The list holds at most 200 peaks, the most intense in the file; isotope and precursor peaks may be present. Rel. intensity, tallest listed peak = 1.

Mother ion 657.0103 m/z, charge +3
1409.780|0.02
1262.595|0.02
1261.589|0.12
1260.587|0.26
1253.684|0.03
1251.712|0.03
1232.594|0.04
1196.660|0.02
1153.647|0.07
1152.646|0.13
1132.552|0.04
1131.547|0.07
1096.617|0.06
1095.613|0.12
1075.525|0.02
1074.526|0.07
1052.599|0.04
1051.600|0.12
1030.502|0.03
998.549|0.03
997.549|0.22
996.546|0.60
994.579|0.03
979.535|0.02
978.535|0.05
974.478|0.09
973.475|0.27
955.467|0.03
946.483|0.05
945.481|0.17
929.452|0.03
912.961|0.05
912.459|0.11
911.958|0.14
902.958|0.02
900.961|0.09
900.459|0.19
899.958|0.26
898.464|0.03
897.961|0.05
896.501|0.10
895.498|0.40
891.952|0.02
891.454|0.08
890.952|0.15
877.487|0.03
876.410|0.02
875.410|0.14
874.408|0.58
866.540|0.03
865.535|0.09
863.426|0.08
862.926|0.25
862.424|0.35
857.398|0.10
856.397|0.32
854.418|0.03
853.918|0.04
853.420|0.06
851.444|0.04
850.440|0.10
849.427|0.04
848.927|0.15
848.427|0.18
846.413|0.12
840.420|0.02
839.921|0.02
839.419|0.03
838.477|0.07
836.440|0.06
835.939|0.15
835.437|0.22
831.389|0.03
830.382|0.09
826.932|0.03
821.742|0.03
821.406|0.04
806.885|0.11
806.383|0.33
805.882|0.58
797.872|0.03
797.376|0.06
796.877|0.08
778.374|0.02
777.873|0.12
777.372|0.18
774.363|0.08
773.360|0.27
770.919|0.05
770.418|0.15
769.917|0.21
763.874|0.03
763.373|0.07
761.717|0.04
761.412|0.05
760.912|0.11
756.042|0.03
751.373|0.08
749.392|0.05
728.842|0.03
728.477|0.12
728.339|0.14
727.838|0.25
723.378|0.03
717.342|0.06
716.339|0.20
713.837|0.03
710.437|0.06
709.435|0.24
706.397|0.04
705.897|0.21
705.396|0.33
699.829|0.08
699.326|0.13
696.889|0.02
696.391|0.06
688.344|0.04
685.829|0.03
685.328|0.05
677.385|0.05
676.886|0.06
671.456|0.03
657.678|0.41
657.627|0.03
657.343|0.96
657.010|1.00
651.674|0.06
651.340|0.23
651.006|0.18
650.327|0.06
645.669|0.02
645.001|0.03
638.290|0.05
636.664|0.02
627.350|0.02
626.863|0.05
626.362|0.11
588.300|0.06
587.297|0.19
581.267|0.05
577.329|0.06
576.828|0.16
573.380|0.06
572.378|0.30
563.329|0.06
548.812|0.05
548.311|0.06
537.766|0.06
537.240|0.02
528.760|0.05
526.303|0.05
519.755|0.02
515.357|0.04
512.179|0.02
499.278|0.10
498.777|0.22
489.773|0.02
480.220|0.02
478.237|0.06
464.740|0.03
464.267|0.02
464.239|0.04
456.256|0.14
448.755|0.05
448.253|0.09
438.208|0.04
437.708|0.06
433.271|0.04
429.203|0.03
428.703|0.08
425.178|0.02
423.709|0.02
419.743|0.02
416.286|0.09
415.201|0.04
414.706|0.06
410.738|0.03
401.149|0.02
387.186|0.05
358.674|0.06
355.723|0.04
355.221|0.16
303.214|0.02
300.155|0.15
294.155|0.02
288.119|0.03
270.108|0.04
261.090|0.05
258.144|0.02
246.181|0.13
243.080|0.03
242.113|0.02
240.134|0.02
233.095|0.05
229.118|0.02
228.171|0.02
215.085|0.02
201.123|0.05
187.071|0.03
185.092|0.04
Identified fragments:
internal-EG 187.071
internal-TV 201.123
y2-H2O 228.171
internal-VE 229.118
internal-EM-CO 233.095
internal-GTV-H2O 240.134
internal-EM-H2O 243.080
y2 246.181
internal-GTV 258.144
internal-EM 261.090
internal-EGT-H2O 270.108
internal-EGT 288.119
b5^2+ 294.155
internal-AVE 300.155
y7^2+ 355.221
y7^2+ isotope 355.723
b6^2+ 358.674
b7^2+ 387.186
y8-H2O^2+ 410.738
y4 416.286
y8^2+ 419.743
internal-TGEH 425.178
b8-H2O^2+ 428.703
b8-H2O^2+ isotope 429.203
b8^2+ 437.708
b8^2+ isotope 438.208
y9^2+ 448.253
y9^2+ isotope 448.755
b4 456.256
b9-H2O^2+ 478.237
y10-H2O^2+ 489.773
y10^2+ 498.777
y10^2+ isotope 499.278
y5 515.357
b10-H2O^2+ 528.760
b10^2+ 537.766
y11^2+ 548.311
y11^2+ isotope 548.812
y6 572.378
y6 isotope 573.380
b5 587.297
b5 isotope 588.300
y13^2+ 627.350
parent-H2O^3+ 651.006
parent-H2O^3+ isotope 651.340
parent-H2O^3+ 2nd isotope 651.674
parent^3+ 657.010
parent^3+ isotope 657.343
parent^3+ 2nd isotope 657.678
a6 688.344
b13^2+ 699.326
b13^2+ isotope 699.829
y7 709.435
y7 isotope 710.437
b6 716.339
b6 isotope 717.342
b14^2+ 727.838
b14^2+ isotope 728.339
b14^2+ 2nd isotope 728.842
b7 773.360
b7 isotope 774.363
b15^2+ 777.372
b15^2+ isotope 777.873
b15^2+ 2nd isotope 778.374
b16-H2O^2+ 796.877
b16-H2O^2+ isotope 797.376
b16-H2O^2+ 2nd isotope 797.872
b16^2+ 805.882
b16^2+ isotope 806.383
b16^2+ 2nd isotope 806.885
y8 838.477
a8 846.413
b17-H2O^2+ 853.420
b17-H2O^2+ isotope 853.918
b17-H2O^2+ 2nd isotope 854.418
b8-H2O 856.397
b8-H2O isotope 857.398
b17^2+ 862.424
b17^2+ isotope 862.926
b17^2+ 2nd isotope 863.426
b8 874.408
b8 isotope 875.410
b8 2nd isotope 876.410
y9-H2O 877.487
y9 895.498
y9 isotope 896.501
y18-H2O^2+ 897.961
y18-H2O^2+ isotope 898.464
b18-H2O^2+ 902.958
b18^2+ 911.958
b18^2+ isotope 912.459
b18^2+ 2nd isotope 912.961
a9 945.481
a9 isotope 946.483
b9-H2O 955.467
b9 973.475
b9 isotope 974.478
y10-H2O 978.535
y10-H2O isotope 979.535
y10 996.546
y10 isotope 997.549
y10 2nd isotope 998.549
b10 1074.526
b10 isotope 1075.525
y11 1095.613
y11 isotope 1096.617
b11 1131.547
b11 isotope 1132.552
y12 1196.660
a12 1232.594
y13 1253.684
b12 1260.587
b12 isotope 1261.589
b12 2nd isotope 1262.595
Peptide: RAVEMEGTVTGEHGVGLVK
Reliability: 99%
Modified residues: none; Precursor mass error: -0.4 ppm; Explained intensity: 71%; Bonds covered: 15 of 18; Taxon: Chaetomium thermophilum; Observed mass: 1968.009 Da; Order not shown by the fragments: R1-E4

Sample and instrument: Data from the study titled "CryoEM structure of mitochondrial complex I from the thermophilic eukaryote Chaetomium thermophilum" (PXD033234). Taxon: Thermochaetoides thermophila. Sample details: material: purified mitochondrial complex I. The enzyme used for digestion was trypsin. Measured on Orbitrap Fusion Lumos (HCD).